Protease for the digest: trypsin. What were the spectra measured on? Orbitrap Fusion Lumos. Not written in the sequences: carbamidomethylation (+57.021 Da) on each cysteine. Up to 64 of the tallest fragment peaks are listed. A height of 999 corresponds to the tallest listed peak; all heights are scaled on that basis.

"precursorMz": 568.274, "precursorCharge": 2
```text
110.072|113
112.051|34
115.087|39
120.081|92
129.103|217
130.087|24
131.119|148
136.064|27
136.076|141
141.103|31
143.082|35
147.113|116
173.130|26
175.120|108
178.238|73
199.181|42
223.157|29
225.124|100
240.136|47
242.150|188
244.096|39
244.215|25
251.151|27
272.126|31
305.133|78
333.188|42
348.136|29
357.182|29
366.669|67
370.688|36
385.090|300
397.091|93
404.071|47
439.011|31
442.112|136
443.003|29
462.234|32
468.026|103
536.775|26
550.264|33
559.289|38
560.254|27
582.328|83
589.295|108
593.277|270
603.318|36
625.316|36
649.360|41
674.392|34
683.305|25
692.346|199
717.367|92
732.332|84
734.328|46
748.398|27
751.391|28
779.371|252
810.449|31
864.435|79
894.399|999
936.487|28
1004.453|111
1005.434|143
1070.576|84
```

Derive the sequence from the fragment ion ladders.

The precursor's neutral mass is 1134.533 Da, given m/z 568.274 and charge 2+.

y ladder from the C-terminus, baseline water + proton = 19.018:
y1 175.120: +156.102 = R
y3 333.188: +158.068 = a mass that would fit A + S, or G + T
y4 462.234: +129.046 = E
y5 593.277: +131.043 = M
y6 692.346: +99.069 = V
y7 779.371: +87.025 = S
y8 894.399: +115.028 = D
Final y -> MH+: 241.14 = a mass that would fit L/I + Q

The b ions, taken from the N-terminus, build up from a proton (1.007):
b2 242.150: +241.143 = a mass that would fit L/I + Q
b3 357.182: +115.032 = D

These singly charged ions give only part of the sequence: {241.143}DSVME{158.068}R.

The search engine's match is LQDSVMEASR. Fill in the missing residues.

LQ weighs 241.143, for the gap of 241.143.
AS weighs 158.069, for the gap of 158.068.
Peptide mass: 1134.534 Da (calculated).

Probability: 0.99
Peak assignments: [(175.120, "y1"), (333.188, "y3"), (462.234, "y4"), (593.277, "y5"), (692.346, "y6"), (779.371, "y7"), (894.399, "y8"), (242.150, "b2"), (357.182, "b3"), (1004.453, "y9-H2O"), (1005.434, "y9-NH3"), (225.124, "b2-NH3"), (244.096, "internal-QD")]